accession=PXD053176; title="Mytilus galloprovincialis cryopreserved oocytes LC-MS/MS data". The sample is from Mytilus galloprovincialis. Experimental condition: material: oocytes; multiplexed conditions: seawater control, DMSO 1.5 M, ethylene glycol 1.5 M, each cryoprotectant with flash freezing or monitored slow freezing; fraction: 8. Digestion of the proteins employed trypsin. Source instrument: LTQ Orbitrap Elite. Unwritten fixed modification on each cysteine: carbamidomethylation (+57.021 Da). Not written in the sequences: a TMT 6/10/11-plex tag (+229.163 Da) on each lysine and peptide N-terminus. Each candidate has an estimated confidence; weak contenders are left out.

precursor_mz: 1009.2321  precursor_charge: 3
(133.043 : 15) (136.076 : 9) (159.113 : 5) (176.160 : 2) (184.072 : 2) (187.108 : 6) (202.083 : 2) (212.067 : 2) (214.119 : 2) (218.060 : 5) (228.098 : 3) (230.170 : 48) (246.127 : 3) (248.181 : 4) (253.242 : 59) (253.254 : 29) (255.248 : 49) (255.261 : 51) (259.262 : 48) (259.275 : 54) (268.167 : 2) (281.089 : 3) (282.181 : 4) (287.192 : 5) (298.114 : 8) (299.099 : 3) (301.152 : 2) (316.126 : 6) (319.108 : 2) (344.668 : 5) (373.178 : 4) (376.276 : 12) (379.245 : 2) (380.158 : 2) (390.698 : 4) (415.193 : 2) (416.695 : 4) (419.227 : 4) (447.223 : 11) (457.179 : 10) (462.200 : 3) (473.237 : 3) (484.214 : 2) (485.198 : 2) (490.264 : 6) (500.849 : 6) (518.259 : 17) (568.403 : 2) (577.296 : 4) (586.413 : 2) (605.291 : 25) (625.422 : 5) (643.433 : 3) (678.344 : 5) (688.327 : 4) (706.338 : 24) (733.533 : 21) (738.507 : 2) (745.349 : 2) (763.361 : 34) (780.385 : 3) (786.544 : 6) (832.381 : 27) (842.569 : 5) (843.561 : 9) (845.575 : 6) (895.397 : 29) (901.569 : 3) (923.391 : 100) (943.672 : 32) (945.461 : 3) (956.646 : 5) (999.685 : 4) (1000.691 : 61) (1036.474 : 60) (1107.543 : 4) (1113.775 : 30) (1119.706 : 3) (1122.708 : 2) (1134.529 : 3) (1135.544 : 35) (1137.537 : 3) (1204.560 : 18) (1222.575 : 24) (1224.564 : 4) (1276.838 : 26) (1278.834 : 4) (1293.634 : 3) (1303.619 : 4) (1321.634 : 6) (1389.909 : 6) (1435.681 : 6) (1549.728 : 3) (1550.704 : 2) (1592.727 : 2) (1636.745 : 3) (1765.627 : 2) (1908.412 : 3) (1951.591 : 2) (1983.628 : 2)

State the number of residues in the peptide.
22 residues long.

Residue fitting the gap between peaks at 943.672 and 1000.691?
The gap comes to 57.019. The residue that fits is glycine (G), residue mass 57.021.

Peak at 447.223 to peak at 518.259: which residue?
The interval measures 71.036 and matches alanine (A), residue mass 71.037.

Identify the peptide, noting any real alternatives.
GCASTGCIVSVNNSLYLGPIKK
Match confidence: 0.99
Close rivals: -

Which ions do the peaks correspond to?
133.043 immonium C(cam), 136.076 immonium Y, 159.113 int VS-CO, 184.072 int NS-H2O, 187.108 int VS, 202.083 int NS, 214.119 int VN, 218.060 int GC, 230.170 tag ion, 268.167 int LGP, 287.192 b1, 298.114 int NNS-H2O, 301.152 int SVN, 316.126 int NNS, 319.108 int CAS, 376.276 y1, 415.193 int SVNN, 419.227 a2, 447.223 b2, 490.264 a3, 500.849 y5(2+), 518.259 b3, 568.403 int PIK, 577.296 a4, 605.291 b4, 625.422 int GPIK, 678.344 a5, 688.327 b5-H2O, 706.338 b5, 733.533 y2, 745.349 b6-H2O, 763.361 b6, 895.397 a7, 923.391 b7, 943.672 y4, 1000.691 y5, 1036.474 b8, 1107.543 a9, 1113.775 y6, 1135.544 b9, 1204.560 b10-H2O, 1222.575 b10, 1276.838 y7, 1321.634 b11, 1435.681 b12, 1549.728 b13

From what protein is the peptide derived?
Short-chain specific acyl-CoA dehydrogenase, mitochondrial (MGAL_10B091276, A0A8B6E2Q4), residues 106 to 127; it is shared, with other genes numbering 2.

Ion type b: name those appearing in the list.
b1, b2, b3, b4, b5, b6, b7, b8, b9, b10, b11, b12 and b13.

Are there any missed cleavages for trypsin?
1, namely after K21.